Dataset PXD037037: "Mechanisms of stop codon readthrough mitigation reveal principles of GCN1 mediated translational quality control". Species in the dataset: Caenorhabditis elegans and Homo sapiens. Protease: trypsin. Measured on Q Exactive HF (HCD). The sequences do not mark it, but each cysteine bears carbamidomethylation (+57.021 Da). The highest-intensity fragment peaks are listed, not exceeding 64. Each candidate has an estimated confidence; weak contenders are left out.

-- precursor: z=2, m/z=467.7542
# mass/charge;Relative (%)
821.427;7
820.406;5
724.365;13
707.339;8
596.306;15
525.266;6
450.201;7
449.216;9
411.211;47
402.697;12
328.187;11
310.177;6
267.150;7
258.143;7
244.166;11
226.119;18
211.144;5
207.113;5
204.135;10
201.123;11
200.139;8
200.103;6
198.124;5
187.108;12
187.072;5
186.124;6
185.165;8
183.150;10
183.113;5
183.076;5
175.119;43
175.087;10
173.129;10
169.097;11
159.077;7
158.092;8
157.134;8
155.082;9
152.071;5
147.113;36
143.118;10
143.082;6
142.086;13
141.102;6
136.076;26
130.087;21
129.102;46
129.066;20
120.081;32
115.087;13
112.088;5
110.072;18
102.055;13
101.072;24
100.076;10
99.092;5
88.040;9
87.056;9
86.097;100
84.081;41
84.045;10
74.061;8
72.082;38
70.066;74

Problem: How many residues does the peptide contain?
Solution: It contains 8 residues.

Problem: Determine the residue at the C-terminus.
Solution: That is lysine (K).

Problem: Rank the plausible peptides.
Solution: LPQATNYK, 0.99

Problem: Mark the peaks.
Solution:
y1 147.113
y2 310.177
y4 525.266
y5 596.306
y6 724.365
y7++ 411.211
b2 211.144
y1-H2O 129.102
y1-NH3 130.087
y6-NH3 707.339
y7-NH3++ 402.697
a2 183.150
int. ATNY 450.201
imm P 70.066
imm T 74.061
imm Q-NH3 84.045
imm K-NH3 84.081
imm L/I 86.097
imm N 87.056
imm Q 101.072
imm Y 136.076

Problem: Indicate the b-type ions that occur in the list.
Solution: b2.